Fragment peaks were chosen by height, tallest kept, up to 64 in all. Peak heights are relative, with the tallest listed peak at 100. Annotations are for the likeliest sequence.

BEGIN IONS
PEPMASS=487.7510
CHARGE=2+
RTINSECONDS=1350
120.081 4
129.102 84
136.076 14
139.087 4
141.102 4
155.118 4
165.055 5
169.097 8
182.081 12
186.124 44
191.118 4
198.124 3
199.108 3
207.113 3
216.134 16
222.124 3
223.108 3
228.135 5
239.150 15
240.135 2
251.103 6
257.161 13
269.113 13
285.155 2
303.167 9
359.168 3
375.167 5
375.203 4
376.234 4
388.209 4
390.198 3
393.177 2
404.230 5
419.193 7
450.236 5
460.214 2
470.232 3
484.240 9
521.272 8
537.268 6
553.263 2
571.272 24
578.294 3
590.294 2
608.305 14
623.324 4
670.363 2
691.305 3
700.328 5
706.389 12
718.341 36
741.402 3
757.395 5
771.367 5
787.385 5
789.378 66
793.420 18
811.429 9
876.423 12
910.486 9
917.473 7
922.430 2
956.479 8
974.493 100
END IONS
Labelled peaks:
m/z 120.081: imm(F)
m/z 136.076: imm(Y)
m/z 169.097: b2-17
m/z 182.081: y1
m/z 186.124: b2
m/z 198.124: int(SK-18)
m/z 216.134: int(SK)
m/z 239.150: b3-18
m/z 240.135: b3-17
m/z 251.103: y2-18
m/z 257.161: b3
m/z 269.113: y2
m/z 285.155: int(SSK-18)
m/z 303.167: int(SSK)
m/z 376.234: a4
m/z 388.209: b8-18^2
m/z 390.198: int(SSKS)
m/z 393.177: int(AFSS)
m/z 404.230: b4
m/z 450.236: y8-18^2
m/z 484.240: y4
m/z 553.263: y5-18
m/z 571.272: y5
m/z 578.294: b6
m/z 700.328: y6-18
m/z 706.389: b7
m/z 718.341: y6
m/z 771.367: y7-18
m/z 789.378: y7
m/z 793.420: b8
m/z 917.473: y8
m/z 974.493: prec
Proposed sequence: GKAFSSKSY 99%
Elemental formula: C44H67N11O14 | Calculated mass: 973.4869 Da | Share of listed intensity explained: 66% | Backbone bonds with an ion: 8 of 8 | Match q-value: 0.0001 | Neutral mass: 973.487 Da | Residues the ladder does not order: none

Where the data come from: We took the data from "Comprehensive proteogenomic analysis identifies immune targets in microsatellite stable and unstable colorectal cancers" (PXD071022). Origin (species): Homo sapiens. Sample conditions: material: primary tumor tissue (colon); clinical group: colorectal adenocarcinoma; extract: HLA class I peptides (W6/32 immunoprecipitation). Enzyme field: none; sample not digested. Tandem mass spectra were obtained on Orbitrap Ascend.